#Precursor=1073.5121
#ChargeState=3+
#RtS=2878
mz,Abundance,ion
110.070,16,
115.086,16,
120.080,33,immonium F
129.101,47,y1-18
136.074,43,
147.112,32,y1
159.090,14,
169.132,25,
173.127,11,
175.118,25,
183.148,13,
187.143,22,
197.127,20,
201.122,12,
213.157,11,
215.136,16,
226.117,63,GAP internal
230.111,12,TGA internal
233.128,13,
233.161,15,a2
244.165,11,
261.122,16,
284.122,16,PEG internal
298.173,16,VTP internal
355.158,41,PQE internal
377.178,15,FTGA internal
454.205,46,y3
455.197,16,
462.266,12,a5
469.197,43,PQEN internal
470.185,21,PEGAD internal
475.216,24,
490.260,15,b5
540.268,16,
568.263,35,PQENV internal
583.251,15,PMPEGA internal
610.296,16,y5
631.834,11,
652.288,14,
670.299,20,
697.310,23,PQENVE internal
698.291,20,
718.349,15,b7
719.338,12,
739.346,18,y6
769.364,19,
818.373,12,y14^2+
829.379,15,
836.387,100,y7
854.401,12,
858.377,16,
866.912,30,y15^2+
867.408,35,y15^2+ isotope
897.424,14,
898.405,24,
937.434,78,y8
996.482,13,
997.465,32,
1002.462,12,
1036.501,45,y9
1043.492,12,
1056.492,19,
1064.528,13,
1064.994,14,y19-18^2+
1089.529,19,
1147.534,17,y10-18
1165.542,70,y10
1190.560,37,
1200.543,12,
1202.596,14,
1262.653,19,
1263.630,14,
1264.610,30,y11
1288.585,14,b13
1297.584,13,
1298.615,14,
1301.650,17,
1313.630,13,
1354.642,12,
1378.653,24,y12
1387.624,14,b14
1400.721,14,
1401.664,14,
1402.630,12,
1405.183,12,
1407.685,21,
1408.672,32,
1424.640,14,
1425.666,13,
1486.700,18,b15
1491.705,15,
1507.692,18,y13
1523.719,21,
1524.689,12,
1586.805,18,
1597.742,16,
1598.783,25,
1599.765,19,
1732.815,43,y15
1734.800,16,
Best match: IFTGAPMPEGADTVVPQENVEVTPEGVC[Carbamidomethyl]FK
Assignment confidence: 0.98
Elemental formula: C142H220N34O47S2; Bonds covered: 17 of 29; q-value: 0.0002; Precursor neutral mass: 3217.514 Da; Order not shown by the fragments: I1-A5, P6-M7, P8-T13, G26-V27, C28-F29

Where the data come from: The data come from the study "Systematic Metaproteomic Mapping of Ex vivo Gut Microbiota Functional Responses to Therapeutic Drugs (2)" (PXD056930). Sample conditions: organism: human gut metagenome; material: feces (ex vivo cultured gut microbiota). Enzymatic digestion was performed using trypsin. The spectra come from Orbitrap Exploris 480, and fragmentation was by HCD.